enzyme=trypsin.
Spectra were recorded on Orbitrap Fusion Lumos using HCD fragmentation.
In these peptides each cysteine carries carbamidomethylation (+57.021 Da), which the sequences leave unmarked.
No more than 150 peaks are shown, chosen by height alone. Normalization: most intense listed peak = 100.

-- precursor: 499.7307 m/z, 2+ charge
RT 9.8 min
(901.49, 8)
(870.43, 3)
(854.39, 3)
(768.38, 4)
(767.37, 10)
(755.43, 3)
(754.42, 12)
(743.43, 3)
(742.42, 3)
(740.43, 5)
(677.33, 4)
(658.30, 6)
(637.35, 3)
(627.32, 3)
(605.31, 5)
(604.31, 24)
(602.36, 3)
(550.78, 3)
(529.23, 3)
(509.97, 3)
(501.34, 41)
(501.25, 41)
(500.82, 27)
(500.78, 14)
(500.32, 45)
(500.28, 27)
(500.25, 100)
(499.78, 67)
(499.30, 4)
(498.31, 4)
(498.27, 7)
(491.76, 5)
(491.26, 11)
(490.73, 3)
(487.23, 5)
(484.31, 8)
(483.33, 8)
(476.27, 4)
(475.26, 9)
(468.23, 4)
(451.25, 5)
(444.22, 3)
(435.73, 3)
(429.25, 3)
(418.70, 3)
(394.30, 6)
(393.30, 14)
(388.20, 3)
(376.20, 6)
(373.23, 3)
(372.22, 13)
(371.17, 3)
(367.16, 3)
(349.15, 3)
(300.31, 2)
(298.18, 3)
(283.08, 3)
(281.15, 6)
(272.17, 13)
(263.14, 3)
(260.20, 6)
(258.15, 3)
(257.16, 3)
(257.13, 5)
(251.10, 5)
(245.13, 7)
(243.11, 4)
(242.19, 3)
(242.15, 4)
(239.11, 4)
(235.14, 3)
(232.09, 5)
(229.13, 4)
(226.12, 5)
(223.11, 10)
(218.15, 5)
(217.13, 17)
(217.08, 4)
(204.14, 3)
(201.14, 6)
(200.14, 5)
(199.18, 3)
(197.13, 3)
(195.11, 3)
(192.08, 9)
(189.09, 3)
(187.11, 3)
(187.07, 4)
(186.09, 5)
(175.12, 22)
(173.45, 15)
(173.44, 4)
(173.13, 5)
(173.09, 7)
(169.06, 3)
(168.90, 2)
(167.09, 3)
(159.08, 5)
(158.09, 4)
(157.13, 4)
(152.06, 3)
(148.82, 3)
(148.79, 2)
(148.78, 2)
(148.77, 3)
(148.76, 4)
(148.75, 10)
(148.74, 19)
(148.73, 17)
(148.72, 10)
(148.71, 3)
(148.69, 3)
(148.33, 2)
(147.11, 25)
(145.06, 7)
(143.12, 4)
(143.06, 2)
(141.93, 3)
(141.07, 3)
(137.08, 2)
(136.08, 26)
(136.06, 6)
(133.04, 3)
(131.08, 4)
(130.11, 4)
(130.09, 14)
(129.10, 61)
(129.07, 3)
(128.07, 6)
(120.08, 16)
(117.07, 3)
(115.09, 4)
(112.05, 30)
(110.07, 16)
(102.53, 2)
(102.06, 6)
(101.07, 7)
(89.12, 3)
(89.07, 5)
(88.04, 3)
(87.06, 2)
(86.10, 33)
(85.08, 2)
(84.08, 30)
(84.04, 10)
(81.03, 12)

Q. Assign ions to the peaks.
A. Y immonium (136.08), y5 (604.31), y1 (175.12), E-18 immonium (84.04), y6 (767.37), y4 (475.26), b2 (145.06), y2-17 (245.13), y3 (376.20), E immonium (102.06), b3 (232.09), y5+i (605.31), y4+i (476.27), y1-17 (158.09), y6+i (768.38), prec-18^2 (490.73), a2 (117.07), y7-18^2 (418.70), Y immonium+i (137.08), N immonium (87.06)

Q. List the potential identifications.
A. SGSYEVNSR
Confidence in the match: very high, 99%

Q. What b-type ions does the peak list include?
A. b2 and b3.

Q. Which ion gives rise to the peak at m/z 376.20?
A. The ion y3 gives the peak at m/z 376.20; it corresponds to the last 3 residues (NSR), charge 1+.

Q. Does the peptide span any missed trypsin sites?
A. No site was missed.

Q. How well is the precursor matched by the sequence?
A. The theoretical value, m/z 499.7305, yields a relative error of +0.4 ppm.